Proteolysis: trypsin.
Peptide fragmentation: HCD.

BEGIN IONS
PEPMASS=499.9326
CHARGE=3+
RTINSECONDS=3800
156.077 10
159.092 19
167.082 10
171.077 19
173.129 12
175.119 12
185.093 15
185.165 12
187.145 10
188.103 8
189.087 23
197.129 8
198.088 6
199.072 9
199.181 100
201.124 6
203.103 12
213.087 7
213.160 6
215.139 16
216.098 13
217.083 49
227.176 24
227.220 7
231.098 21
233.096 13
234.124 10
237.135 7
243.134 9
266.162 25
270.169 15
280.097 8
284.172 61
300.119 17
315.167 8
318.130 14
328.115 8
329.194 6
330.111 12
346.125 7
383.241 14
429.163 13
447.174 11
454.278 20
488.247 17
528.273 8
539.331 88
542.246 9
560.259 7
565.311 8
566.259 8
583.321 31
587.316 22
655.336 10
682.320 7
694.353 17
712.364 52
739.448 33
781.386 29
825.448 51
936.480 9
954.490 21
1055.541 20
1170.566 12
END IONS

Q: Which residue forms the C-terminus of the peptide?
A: Lysine, i.e. K.

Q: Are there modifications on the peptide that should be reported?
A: No, nothing to report.

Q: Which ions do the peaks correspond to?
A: 284.172: y2 +HK | 383.241: y3 +V | 454.278: y4 +A | 583.321: y5 +E | 712.364: y6 +E | 825.448: y7 +L | 954.490: y8 +E | 1055.541: y9 +T | 528.273: y9++ | 1170.566: y10 +D | 227.176: b2 +LL | 266.162: y2-H2O | 565.311: y5-H2O | 694.353: y6-H2O | 936.480: y8-H2O | 655.336: b6-H2O | 199.181: a2 | 300.119: int(TDT-H2O) | 318.130: int(TDT) | 328.115: int(DTE-H2O) | 346.125: int(DTE) | 447.174: int(TDTE)

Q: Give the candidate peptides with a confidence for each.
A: LLTDTELEEAVHK [99%]

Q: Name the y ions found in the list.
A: y2, y3, y4, y5, y6, y7, y8, y9 and y10.

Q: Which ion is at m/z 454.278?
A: For m/z 454.278, the assignment is y4: the last 4 residues (AVHK), charge 1+.

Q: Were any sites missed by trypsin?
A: None.